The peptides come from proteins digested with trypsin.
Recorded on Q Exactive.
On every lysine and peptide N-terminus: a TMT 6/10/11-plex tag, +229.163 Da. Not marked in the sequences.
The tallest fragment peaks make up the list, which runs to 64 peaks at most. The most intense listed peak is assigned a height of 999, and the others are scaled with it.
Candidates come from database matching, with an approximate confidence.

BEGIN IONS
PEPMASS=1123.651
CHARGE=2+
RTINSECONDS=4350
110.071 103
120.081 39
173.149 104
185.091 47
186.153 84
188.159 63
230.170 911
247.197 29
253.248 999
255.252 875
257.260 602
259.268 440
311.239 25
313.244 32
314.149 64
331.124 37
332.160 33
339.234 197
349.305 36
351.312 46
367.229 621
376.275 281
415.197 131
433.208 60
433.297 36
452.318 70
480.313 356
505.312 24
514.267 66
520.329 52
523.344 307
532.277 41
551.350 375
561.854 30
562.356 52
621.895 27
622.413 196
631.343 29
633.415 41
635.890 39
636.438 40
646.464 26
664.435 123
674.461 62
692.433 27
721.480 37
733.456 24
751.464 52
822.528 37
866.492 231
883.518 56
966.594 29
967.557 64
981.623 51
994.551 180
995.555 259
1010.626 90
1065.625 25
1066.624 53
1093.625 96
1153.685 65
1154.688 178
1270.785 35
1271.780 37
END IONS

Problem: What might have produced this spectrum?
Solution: HLALSDQVPSFTVVFK
How sure: 99%

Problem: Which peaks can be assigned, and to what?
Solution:
m/z 230.170: tag ion
m/z 367.229: b1
m/z 551.350: b3
m/z 480.313: b2
m/z 523.344: y2
m/z 376.275: y1
m/z 866.492: b6
m/z 339.234: a1
m/z 622.413: y3
m/z 994.551: b7
m/z 664.435: b4
m/z 110.071: H immonium
m/z 1093.625: b8
m/z 452.318: a2
m/z 1153.685: y8
m/z 314.149: internal-PSF-H2O
m/z 433.208: internal-PSFT
m/z 751.464: b5
m/z 532.277: internal-PSFTV
m/z 636.438: a4
m/z 120.081: F immonium
m/z 331.124: internal-SDQ
m/z 822.528: y5
m/z 721.480: y4
m/z 332.160: internal-PSF
m/z 631.343: internal-PSFTVV
m/z 1065.625: a8
m/z 733.456: b5-H2O